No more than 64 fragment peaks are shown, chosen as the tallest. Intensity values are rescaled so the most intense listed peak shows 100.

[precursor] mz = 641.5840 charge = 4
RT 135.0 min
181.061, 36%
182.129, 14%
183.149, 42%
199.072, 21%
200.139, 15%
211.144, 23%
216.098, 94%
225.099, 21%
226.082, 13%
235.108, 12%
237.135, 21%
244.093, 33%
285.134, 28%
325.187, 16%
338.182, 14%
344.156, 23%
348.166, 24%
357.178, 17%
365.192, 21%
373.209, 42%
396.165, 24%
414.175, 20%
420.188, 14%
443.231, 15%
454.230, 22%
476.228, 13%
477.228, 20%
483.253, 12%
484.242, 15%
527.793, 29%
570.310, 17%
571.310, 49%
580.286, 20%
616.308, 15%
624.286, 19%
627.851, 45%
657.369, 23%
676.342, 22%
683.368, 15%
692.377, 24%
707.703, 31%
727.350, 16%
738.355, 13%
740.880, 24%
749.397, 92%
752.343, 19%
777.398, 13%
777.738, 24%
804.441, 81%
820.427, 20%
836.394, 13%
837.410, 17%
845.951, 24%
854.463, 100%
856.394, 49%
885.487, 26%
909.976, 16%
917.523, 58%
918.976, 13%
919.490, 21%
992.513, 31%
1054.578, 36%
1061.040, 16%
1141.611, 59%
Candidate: SQQVHFEPLNEISHIFRQPEK
Match confidence: high
PTMs: none | Bonds covered: 16 of 20 | Protein match: Dolichyl-diphosphooligosaccharide--protein glycosyltransferase subunit 2 (ostd-1, P91390) | Position in protein: 163-183 | Organism: Caenorhabditis elegans | Precursor neutral mass: 2562.307 Da | Stretches of unproven order: S1-Q2, R17-Q18, P19-K21
Fragment ions: 183.149 (internal PL-CO), 199.072 (b(2)-NH3), 211.144 (internal PL), 216.098 (b(2)), 225.099 (internal SH), 226.082 (internal NE-H2O), 237.135 (internal VH), 244.093 (internal NE), 285.134 (internal HF), 325.187 (internal PLN), 338.182 (internal ISH), 344.156 (b(3)), 357.178 (internal LNE), 365.192 (internal QVH), 373.209 (y(3)), 396.165 (internal HFE-H2O), 414.175 (internal HFE), 420.188 (b(7)-NH3^2), 454.230 (internal EPLN), 477.228 (b(8)^2), 483.253 (y(4)-H2O), 484.242 (y(4)-NH3), 527.793 (y(8)^2), 571.310 (y(9)^2), 580.286 (b(5)), 627.851 (y(10)^2), 657.369 (y(5)), 683.368 (y(11)-H2O^2), 692.377 (y(11)^2), 707.703 (y(17)^3), 727.350 (b(6)), 740.880 (y(12)-NH3^2), 749.397 (y(12)^2), 804.441 (y(6)), 845.951 (y(14)-NH3^2), 854.463 (y(14)^2), 856.394 (b(7)), 909.976 (y(15)-H2O^2), 917.523 (y(7)), 918.976 (y(15)^2), 992.513 (y(16)^2), 1054.578 (y(8)), 1061.040 (y(17)^2), 1141.611 (y(9))

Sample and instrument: Species listed for the study: Caenorhabditis elegans and Homo sapiens. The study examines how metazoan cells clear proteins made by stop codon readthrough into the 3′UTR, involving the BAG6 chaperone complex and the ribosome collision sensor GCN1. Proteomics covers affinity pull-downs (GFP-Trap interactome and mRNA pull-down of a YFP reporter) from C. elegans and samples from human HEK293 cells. Cleaved with trypsin. How were the spectra acquired? On Q Exactive HF, using HCD.